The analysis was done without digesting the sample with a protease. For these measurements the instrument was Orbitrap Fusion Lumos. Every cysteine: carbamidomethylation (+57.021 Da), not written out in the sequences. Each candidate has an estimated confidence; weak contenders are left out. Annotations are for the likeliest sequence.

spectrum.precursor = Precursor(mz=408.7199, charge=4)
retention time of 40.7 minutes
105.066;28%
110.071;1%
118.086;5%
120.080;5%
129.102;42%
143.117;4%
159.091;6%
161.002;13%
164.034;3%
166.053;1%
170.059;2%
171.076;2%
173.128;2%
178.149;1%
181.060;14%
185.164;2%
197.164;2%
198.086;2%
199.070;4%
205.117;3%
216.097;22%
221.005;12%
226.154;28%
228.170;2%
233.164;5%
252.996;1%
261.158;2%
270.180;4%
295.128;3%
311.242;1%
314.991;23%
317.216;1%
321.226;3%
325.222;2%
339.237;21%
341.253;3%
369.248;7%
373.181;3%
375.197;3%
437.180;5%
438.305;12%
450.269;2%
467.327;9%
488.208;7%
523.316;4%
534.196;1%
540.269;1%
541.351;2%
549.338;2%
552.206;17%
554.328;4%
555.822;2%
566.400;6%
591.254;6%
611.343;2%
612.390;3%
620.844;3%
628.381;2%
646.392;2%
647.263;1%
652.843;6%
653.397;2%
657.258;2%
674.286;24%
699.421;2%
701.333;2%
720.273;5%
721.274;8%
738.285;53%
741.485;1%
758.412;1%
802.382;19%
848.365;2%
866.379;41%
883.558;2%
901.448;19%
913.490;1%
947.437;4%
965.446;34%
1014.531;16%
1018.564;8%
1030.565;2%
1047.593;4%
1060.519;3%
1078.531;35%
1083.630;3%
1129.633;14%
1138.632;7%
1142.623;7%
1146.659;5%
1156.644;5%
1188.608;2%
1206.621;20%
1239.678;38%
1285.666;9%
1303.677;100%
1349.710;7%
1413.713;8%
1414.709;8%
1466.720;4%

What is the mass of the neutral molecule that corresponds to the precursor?
With 1.00728 as the proton mass, (m/z − 1.00728) × 4 = 1630.850 Da.

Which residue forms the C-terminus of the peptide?
Methionine, i.e. M.

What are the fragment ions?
{"y1": 166.053, "y3": 437.180, "y4": 552.206, "y5": 738.285, "y6": 866.379, "y7": 965.446, "y8": 1078.531, "y9": 1206.621, "y10": 1303.677, "b5": 554.328, "y3-CH4SO": 373.181, "y4-CH4SO": 488.208, "y4-H2O": 534.196, "y5-CH4SO": 674.286, "y5-H2O": 720.273, "y6-CH4SO": 802.382, "y6-H2O": 848.365, "y7-CH4SO": 901.448, "y7-H2O": 947.437, "y8-CH4SO": 1014.531, "y8-H2O": 1060.519, "y9-CH4SO": 1142.623, "y9-H2O": 1188.608, "y10-CH4SO": 1239.678, "y10-H2O": 1285.666, "y11-H2O": 1413.713, "y11-NH3": 1414.709, "a2": 173.128, "internal-SQ-H2O": 198.086, "internal-SQ": 216.097, "internal-PK": 226.154, "internal-VK": 228.170, "internal-PKI": 339.237, "internal-KIV": 341.253, "internal-PKIV": 438.305, "internal-PKIVK": 566.400, "imm(W)": 159.091}

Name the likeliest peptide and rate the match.
1. LSQPKIVKWDRDM(ox): confident, 99%

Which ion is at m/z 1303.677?
The ion observed at m/z 1303.677 is y10. It represents the last 10 residues (PKIVKWDRDM), charge 1+.

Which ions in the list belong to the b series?
b5.